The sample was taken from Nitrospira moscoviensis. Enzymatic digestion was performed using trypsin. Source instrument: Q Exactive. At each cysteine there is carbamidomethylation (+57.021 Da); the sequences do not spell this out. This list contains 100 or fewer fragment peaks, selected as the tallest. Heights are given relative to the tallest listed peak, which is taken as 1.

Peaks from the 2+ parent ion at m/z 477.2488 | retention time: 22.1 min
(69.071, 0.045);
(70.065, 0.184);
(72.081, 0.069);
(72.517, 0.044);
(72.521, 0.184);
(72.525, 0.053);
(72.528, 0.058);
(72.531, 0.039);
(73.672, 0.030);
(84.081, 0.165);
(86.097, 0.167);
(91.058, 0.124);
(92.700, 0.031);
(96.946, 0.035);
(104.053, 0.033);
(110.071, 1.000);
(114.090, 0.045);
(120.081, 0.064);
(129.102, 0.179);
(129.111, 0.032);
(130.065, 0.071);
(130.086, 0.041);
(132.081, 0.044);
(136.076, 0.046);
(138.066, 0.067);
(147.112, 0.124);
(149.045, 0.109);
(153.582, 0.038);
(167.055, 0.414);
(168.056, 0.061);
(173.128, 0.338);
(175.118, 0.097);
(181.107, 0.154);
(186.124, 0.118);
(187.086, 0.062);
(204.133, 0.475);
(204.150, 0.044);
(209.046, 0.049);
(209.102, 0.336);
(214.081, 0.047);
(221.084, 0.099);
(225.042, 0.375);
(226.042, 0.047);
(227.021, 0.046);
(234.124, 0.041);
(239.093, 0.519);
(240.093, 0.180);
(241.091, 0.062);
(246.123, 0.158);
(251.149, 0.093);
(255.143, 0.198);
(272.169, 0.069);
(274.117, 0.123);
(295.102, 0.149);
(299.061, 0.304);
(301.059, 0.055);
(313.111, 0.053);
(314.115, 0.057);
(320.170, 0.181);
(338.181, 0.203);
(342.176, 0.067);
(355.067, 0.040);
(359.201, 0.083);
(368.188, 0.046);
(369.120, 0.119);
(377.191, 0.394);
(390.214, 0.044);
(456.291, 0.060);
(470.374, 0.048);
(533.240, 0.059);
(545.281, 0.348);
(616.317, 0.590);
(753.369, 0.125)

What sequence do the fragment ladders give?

The uncharged mass of the precursor at m/z 477.2488 (2+) is 952.483 Da.

The y series goes from the C-terminus, and its starting value is water plus a proton (19.018):
y1 175.118: +156.100 = R
y2 272.169: +97.051 = P
y3 359.201: +87.032 = S
y4 545.281: +186.080 = W
y5 616.317: +71.036 = A
y6 753.369: +137.052 = H
MH+ - last y ion: 200.12 = a gap that may be L/I + S, or T + V (this step gives no order)

These steps get as far as <gap 200.12>HAWSPR, leaving the gaps open.

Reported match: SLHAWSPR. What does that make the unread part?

200.12: SL, 200.116 by calculation
The whole peptide comes to 952.488 Da, against 952.483 measured.

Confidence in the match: confident
Matched peaks:
175.118 y1
272.169 y2
359.201 y3
545.281 y4
616.317 y5
753.369 y6
377.191 y6^2
338.181 b3
255.143 y2-NH3
342.176 y3-NH3
368.188 y6-H2O^2
320.170 b3-H2O
173.128 a2
70.065 P immonium
86.097 L/I immonium
110.071 H immonium